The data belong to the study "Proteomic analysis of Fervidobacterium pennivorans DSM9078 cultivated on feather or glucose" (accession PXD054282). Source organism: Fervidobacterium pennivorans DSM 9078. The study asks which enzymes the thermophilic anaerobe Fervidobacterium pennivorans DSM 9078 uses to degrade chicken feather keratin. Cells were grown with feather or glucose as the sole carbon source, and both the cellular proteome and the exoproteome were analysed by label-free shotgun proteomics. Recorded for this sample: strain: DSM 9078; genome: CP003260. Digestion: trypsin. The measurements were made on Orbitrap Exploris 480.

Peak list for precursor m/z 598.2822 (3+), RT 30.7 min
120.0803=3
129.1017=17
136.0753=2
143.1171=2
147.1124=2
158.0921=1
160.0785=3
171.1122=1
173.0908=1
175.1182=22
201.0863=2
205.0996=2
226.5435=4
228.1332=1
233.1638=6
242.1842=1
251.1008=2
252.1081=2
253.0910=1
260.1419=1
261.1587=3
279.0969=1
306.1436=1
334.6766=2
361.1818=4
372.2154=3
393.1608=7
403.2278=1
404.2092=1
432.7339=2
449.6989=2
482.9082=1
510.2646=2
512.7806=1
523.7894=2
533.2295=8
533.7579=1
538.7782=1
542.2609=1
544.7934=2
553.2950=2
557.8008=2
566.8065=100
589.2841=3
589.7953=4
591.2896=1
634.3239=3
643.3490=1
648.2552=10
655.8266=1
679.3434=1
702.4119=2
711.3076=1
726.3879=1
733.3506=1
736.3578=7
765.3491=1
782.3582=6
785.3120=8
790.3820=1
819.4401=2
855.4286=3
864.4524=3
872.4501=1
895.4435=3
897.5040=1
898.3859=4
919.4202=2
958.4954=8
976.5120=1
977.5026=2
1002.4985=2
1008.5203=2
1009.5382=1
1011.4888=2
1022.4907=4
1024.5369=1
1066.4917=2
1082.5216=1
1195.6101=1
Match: MTNHNLAILHDGDADR
Chance of being right: 0.99
PTMs: none | Chemical formula: C73H117N25O26S | Calculated mass: 1791.8322 Da | Precursor mass error: -4.2 ppm | Explained intensity: 27% | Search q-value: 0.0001 | Protein: Phosphoglucosamine mutase (glmM, H9UDB5) | Species: Fervidobacterium pennivorans | Precursor neutral mass: 1791.825 Da
Peak identities: 175.1182 y1, 361.1818 y3, 533.2295 y5, 648.2552 y6, 785.3120 y7, 393.1608 y7^2, 898.3859 y8, 449.6989 y8^2, 1011.4888 y9, 1082.5216 y10, 1195.6101 y11, 482.9082 y13^3, 782.3582 b7, 895.4435 b8, 1008.5203 b9, 158.0921 y1-NH3, 589.7953 y11-NH3^2, 205.0996 a2